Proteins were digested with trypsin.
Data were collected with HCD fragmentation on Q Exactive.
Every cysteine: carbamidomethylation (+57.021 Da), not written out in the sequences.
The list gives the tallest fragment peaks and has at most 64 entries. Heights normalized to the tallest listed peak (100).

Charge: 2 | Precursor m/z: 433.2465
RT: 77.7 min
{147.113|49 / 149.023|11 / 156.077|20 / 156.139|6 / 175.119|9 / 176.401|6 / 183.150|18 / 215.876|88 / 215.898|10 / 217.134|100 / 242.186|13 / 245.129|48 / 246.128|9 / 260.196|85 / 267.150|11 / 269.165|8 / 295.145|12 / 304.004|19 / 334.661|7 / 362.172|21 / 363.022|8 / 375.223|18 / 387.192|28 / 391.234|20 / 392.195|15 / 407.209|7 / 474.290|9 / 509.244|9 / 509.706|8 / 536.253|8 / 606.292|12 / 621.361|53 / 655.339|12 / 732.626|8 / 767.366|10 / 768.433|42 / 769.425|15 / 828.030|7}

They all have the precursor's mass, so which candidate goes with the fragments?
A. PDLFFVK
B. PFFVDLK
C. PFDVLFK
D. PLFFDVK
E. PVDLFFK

B = PFFVDLK.

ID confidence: very high, 99%
Marked peaks: 147.11 -> y_1, 217.13 -> a_2, 242.19 -> y_2-H2O, 245.13 -> b_2, 260.20 -> y_2, 267.15 -> internal FF-CO, 295.15 -> internal FF, 362.17 -> internal FVD, 375.22 -> y_3, 392.20 -> b_3, 474.29 -> y_4, 606.29 -> b_5, 621.36 -> y_5, 768.43 -> y_6